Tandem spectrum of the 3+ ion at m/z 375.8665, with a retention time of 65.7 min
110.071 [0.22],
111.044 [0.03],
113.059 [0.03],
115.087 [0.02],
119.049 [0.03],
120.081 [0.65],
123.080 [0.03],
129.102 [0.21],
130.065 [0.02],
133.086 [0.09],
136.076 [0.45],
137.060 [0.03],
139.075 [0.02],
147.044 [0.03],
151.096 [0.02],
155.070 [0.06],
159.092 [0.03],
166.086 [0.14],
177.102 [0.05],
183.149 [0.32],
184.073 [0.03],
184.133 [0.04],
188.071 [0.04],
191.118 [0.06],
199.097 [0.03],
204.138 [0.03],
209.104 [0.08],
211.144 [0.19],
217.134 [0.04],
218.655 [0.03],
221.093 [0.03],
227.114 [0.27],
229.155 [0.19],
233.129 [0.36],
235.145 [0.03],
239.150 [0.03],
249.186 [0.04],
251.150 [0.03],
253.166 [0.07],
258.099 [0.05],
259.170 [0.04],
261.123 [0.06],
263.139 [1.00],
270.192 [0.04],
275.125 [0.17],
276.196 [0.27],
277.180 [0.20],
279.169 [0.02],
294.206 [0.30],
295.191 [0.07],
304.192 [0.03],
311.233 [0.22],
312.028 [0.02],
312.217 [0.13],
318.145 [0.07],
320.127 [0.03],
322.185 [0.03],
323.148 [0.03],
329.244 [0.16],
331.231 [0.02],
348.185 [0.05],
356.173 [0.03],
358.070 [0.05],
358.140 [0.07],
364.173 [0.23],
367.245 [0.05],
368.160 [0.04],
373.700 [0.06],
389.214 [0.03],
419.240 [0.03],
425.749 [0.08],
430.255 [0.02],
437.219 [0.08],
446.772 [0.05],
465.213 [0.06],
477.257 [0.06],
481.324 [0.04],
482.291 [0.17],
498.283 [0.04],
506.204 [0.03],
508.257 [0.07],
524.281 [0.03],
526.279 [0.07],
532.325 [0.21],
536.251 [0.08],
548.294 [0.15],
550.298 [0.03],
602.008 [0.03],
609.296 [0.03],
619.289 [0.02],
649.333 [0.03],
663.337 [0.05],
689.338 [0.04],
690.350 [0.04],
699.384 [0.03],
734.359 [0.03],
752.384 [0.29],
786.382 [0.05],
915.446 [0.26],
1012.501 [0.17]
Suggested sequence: LPYGFAIHHA
Confidence in the match: 99%
Chemical formula: C55H76N14O12 | Precursor error: +0.8 ppm | Explained intensity: 37% | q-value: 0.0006 | Protein match: U5 small nuclear ribonucleoprotein 200 kDa helicase (SNRNP200, O75643) | Position in protein: 778-787 | Measured neutral mass: 1124.578 Da | Stretches of unproven order: H9-A10
Peaks accounted for: 227.114 y2 | 364.173 y3 | 477.257 y4 | 548.294 y5 | 348.185 y6++ | 752.384 y7 | 915.446 y8 | 1012.501 y9 | 211.144 b2 | 649.333 b6 | 209.104 y2-H2O | 183.149 a2 | 318.145 int(PYG) | 322.185 int(AIH) | 368.160 int(YGF) | 465.213 int(PYGF) | 536.251 int(PYGFA) | 110.071 imm. H | 120.081 imm. F | 136.076 imm. Y

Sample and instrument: Species of origin: Homo sapiens. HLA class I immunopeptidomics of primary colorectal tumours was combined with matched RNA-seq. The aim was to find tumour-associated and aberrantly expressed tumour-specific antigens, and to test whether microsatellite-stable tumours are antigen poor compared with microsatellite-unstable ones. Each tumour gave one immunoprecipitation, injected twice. Recorded for this sample: material: primary tumor tissue (colon); clinical group: colorectal adenocarcinoma; extract: HLA class I peptides (W6/32 immunoprecipitation). Measurement was carried out with no protease digestion. Acquired on Orbitrap Ascend.